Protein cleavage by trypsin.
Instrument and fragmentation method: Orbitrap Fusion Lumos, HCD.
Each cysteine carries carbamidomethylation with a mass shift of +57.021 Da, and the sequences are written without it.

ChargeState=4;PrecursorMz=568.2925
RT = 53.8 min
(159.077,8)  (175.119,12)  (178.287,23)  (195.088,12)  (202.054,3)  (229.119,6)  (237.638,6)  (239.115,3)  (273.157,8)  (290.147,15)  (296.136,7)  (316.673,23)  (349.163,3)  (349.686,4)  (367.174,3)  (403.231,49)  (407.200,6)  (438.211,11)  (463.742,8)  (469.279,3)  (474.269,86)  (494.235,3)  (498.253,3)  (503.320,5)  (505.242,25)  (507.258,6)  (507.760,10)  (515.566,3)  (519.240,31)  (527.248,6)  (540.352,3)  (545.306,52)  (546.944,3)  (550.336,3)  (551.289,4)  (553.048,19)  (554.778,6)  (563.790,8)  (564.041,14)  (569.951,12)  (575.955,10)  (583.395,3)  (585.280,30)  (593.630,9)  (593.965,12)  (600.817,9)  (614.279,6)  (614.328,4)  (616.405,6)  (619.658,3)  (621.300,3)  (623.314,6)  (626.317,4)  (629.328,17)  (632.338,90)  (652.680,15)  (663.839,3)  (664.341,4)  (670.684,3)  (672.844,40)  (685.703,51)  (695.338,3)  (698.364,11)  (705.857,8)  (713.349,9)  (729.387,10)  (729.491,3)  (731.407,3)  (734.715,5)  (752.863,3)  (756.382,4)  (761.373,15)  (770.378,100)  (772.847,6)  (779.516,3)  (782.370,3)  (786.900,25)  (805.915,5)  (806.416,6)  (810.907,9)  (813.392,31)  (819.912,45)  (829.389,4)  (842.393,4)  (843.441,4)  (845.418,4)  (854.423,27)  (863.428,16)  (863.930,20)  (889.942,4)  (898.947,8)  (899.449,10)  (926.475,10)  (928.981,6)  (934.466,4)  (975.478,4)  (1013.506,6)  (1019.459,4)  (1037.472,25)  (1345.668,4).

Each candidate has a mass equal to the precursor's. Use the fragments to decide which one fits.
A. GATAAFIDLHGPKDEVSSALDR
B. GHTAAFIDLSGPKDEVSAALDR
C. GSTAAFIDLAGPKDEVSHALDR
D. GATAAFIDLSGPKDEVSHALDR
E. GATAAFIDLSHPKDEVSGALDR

GHTAAFIDLSGPKDEVSAALDR, option B. Matched b and y ions stand at 12 for A, 39 for B, 14 for C, 18 for D and 12 for E.

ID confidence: 99%
Ion assignments:
int. SA 159.08
y1 175.12
b2 195.09
int. ID 229.12
y4++ 237.64
int. HT 239.12
y5++ 273.16
y2 290.15
b3 296.14
y6++ 316.67
b4-H2O 349.16
b7++ 349.69
b4 367.17
y3 403.23
b8++ 407.20
b5 438.21
b9++ 463.74
y4 474.27
b10-H2O++ 498.25
b10++ 507.26
y5 545.31
b16+++ 546.94
parent-H2O++++ 563.79
parent-NH3++++ 564.04
b17+++ 575.96
b6 585.28
y11++ 600.82
y6-H2O 614.33
b19+++ 623.31
y12++ 629.33
y6 632.34
y13-H2O++ 663.84
y13-H2O++ iso1 664.34
y13++ 672.84
b7 698.36
b14++ 705.86
y14++ 729.39
y7 731.41
b15-H2O++ 761.37
b15++ 770.38
y15++ 786.90
b16-H2O++ 810.91
b8 813.39
b16++ 819.91
y16++ 843.44
b17-H2O++ 854.42
b17++ 863.43
b17++ iso1 863.93
b18-H2O++ 889.94
b18++ 898.95
b18++ iso1 899.45
b9 926.48
b19++ 934.47
y9 975.48
b10 1013.51